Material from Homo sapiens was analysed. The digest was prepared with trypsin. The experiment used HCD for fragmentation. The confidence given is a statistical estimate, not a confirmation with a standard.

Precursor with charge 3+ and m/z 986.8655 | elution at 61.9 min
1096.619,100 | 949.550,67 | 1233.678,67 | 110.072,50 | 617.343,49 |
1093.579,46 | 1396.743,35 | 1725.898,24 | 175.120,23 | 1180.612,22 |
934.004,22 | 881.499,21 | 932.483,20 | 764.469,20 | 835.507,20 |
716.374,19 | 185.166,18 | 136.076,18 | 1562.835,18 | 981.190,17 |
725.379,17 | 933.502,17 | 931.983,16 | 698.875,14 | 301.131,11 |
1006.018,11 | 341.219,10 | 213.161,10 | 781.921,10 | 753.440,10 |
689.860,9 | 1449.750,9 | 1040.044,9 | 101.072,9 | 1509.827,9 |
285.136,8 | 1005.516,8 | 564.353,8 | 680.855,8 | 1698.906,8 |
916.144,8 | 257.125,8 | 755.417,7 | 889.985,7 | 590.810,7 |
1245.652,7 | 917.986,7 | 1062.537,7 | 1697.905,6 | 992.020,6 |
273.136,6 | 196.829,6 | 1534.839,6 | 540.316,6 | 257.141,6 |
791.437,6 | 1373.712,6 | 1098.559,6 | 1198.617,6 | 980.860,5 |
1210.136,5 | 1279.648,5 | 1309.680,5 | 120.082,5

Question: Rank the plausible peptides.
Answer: LVQQAGRQPDSPTALYHFNASLYLLR, 99%

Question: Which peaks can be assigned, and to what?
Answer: {"175.120": "y(1)", "564.353": "y(4)", "764.469": "y(6)", "835.507": "y(7)", "949.550": "y(8)", "1096.619": "y(9)", "1233.678": "y(10)", "617.343": "y(10)++", "1396.743": "y(11)", "698.875": "y(11)++", "1509.827": "y(12)", "755.417": "y(12)++", "889.985": "y(15)++", "933.502": "y(16)++", "1210.136": "y(21)++", "1245.652": "y(22)++", "1309.680": "y(23)++", "1373.712": "y(24)++", "916.144": "y(24)+++", "213.161": "b(2)", "341.219": "b(3)", "540.316": "b(5)", "753.440": "b(7)", "881.499": "b(8)", "1093.579": "b(10)", "1180.612": "b(11)", "590.810": "b(11)++", "689.860": "b(13)++", "1449.750": "b(14)", "725.379": "b(14)++", "1562.835": "b(15)", "781.921": "b(15)++", "1725.898": "b(16)", "931.983": "b(17)++", "1005.516": "b(18)++", "1062.537": "b(19)++", "1279.648": "b(23)++", "680.855": "b(13)-H2O++", "716.374": "b(14)-H2O++", "185.166": "a(2)", "1534.839": "a(15)", "1697.905": "a(16)", "980.860": "precursor-H2O+++", "981.190": "precursor-NH3+++", "257.125": "internal QQ", "257.141": "internal HF-CO", "273.136": "internal YH-CO", "285.136": "internal HF", "301.131": "internal YH", "101.072": "immonium Q", "110.072": "immonium H", "120.082": "immonium F", "136.076": "immonium Y", "932.483": "b(17)++ isotope", "934.004": "y(16)++ isotope", "1006.018": "b(18)++ isotope", "1698.906": "a(16) isotope"}